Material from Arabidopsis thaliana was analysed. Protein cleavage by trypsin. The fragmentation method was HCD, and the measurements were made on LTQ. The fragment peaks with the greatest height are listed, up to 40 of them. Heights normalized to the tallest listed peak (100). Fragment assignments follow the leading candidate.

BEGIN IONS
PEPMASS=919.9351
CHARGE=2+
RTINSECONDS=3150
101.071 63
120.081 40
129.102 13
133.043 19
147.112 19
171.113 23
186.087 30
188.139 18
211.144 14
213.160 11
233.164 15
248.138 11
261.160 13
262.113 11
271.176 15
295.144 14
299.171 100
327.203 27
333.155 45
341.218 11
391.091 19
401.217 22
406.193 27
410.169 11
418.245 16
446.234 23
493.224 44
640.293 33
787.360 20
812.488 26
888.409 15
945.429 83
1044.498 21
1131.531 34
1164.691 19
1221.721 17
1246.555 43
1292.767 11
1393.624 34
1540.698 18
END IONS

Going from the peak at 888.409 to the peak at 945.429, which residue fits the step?
They sit 57.020 apart, and that matches glycine (G) (residue mass 57.021).

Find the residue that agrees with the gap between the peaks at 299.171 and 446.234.
The distance between the peaks is 147.063, which fits the residue mass of phenylalanine (F), 147.068.

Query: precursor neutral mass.
With 1.00728 as the proton mass, (m/z − 1.00728) × 2 = 1837.856 Da.

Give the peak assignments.
147.112,y1
406.193,y4
493.224,y5
640.293,y6
787.360,y7
888.409,y8
945.429,y9
1044.498,y10
1131.531,y11
1246.555,y12
1393.624,y13
1540.698,y14
171.113,b2
299.171,b3
446.234,b4
129.102,y1-H2O
271.176,a3
418.245,a4
186.087,internal GQ
295.144,internal FF
333.155,internal GQF
410.169,internal FFD
101.071,Q immonium
120.081,F immonium

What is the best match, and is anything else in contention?
IGQFFDSVGTFFSGSDK
Probability correct: 99%
Close rivals: nothing close
Probable co-eluting peptide: VINFAAGPAALPENVLLK (2+), giving b2 213.160, b3 327.203, y7 812.488, y11 1164.691, y12 1221.721